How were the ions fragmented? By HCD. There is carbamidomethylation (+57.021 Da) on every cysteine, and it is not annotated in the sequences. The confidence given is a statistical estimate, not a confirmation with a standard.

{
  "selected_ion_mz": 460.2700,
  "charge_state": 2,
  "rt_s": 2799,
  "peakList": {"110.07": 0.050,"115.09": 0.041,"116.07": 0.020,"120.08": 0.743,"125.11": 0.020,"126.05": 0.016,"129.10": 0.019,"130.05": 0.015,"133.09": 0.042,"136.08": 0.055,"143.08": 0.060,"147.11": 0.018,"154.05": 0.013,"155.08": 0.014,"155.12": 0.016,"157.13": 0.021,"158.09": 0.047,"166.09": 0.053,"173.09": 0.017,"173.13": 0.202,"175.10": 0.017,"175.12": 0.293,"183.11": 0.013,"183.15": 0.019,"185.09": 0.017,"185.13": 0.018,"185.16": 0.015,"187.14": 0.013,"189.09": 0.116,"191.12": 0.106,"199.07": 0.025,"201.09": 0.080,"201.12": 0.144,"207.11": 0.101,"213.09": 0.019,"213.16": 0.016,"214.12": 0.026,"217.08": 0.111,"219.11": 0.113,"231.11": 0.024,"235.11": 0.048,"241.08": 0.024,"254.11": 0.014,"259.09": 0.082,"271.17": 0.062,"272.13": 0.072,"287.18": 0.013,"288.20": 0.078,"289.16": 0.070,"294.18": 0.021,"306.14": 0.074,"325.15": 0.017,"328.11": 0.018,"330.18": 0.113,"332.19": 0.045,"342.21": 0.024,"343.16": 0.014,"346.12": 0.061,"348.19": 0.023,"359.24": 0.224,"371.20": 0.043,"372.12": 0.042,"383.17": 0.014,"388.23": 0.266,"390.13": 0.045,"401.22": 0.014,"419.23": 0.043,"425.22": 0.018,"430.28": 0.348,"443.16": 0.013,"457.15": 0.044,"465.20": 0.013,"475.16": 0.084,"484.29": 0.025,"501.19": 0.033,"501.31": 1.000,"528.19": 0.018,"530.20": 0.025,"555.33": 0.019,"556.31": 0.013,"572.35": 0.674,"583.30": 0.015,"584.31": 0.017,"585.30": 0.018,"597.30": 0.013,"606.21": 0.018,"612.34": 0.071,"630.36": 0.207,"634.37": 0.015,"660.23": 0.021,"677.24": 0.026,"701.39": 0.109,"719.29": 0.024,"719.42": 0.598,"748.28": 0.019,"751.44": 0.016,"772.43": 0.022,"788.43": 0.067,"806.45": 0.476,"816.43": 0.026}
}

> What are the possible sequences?
LSFALVNR
Estimated probability: 0.99

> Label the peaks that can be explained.
120.08 [Imm-F], 157.13 [internal-AL-CO], 158.09 [y1-NH3], 173.13 [a2], 175.12 [y1], 183.11 [b2-H2O], 185.13 [internal-AL], 185.16 [internal-LV-CO], 191.12 [internal-FA-CO], 201.12 [b2], 207.11 [internal-SF-CO], 213.16 [internal-LV], 214.12 [internal-VN], 219.11 [internal-FA], 235.11 [internal-SF], 272.13 [y2-NH3], 289.16 [y2], 306.14 [internal-SFA], 330.18 [b3-H2O], 332.19 [internal-FAL], 348.19 [b3], 371.20 [y3-NH3], 388.23 [y3], 401.22 [b4-H2O], 419.23 [b4], 484.29 [y4-NH3], 501.31 [y4], 555.33 [y5-NH3], 572.35 [y5], 719.42 [y6], 806.45 [y7]
Looks chimeric with: SEEEMAAEAAALR/3 at m/z 459.88, with 217.08 [b2], 288.20 [y2], 346.12 [b3], 359.24 [y3], 430.28 [y4], 475.16 [b4], 606.21 [b5], 630.36 [y6], 677.24 [b6], 701.39 [y7], 748.28 [b7], 772.43 [y8]